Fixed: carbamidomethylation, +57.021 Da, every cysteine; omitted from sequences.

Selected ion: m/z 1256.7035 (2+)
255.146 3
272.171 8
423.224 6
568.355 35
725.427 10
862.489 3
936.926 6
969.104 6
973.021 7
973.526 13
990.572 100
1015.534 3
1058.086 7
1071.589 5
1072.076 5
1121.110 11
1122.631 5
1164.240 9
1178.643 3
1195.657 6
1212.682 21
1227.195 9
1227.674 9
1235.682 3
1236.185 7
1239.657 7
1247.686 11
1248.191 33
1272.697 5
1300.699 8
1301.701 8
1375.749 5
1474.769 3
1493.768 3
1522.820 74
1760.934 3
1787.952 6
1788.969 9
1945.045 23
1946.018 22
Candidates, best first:
1. LLQGRPPLDFYPPGVHPSGLVPR (90%)
Mass error: +6.9 ppm | Matched intensity: 78% | Backbone bonds with an ion: 8 of 22 | Order taken from the database: L1-R5, P6-D9, P12-V15, P17-L20, P22-R23
Assignments: y2-NH3 255.146, y2 272.171, internal PPLD 423.224, b5 568.355, y7 725.427, y8 862.489, y18++ 973.021, y18++ isotope 973.526, b9 990.572, b20++ 1071.589, b21++ 1121.110, y12-NH3 1195.657, y12 1212.682, parent-H2O++ 1247.686, parent-NH3++ 1248.191, b11 1300.699, b11 isotope 1301.701, y13 1375.749, y14 1522.820, b16 1787.952, b16 isotope 1788.969, y18 1945.045

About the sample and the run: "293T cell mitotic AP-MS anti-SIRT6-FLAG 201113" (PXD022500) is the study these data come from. Species of origin: Homo sapiens. Recorded for this sample: strain: HEK293T; material: cells; treatment: paclitaxel (mitotic arrest); time: mitosis; medium: DMEM with 10% fetal bovine serum; extract: anti-FLAG immunoprecipitation, in-gel digest. The protease here was trypsin. Mass spectrometer Q Exactive HF, fragmentation HCD.